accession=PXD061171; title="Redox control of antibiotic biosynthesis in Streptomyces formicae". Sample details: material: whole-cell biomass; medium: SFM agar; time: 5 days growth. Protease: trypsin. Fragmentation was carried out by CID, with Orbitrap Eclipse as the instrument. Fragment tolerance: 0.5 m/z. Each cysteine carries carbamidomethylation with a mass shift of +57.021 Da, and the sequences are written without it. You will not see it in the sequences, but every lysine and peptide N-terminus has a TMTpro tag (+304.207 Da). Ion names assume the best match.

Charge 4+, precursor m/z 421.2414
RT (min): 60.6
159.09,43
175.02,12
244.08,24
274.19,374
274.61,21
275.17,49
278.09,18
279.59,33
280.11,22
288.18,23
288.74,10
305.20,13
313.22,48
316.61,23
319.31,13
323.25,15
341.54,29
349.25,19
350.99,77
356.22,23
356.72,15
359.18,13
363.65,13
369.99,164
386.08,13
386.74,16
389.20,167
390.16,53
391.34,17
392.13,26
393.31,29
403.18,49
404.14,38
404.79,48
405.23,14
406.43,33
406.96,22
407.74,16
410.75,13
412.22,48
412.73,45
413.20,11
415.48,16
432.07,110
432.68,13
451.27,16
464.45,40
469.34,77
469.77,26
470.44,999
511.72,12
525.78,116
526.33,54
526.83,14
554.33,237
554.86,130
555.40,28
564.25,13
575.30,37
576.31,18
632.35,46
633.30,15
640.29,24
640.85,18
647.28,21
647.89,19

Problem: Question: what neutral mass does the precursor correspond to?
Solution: M = (m/z − 1.00728) × 4 = 1680.936 Da.

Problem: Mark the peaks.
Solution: 470.44: b9+++, 274.19: y2, 554.33: b7++, 389.20: y3, 369.99: b7+++, 525.78: b6++, 432.07: b8+++, 469.34: b5++, 390.16: y3 13C, 632.35: y5, 159.09: imm. W, 575.30: y4, 576.31: y4 13C, 633.30: y5 13C

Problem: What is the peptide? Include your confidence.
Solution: LHRPELGWDVR (99%)

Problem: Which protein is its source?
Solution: Xaa-Pro dipeptidyl-peptidase C-terminal domain-containing protein (KY5_4726c, A0A291QE41), residues 613 to 623.

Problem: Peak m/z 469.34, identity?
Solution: Assignment for m/z 469.34: b5++, i.e. the first 5 residues (LHRPE), charge 2+.

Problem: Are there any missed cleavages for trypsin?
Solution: No, none.

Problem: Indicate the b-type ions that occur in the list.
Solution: b5, b6, b7, b8 and b9.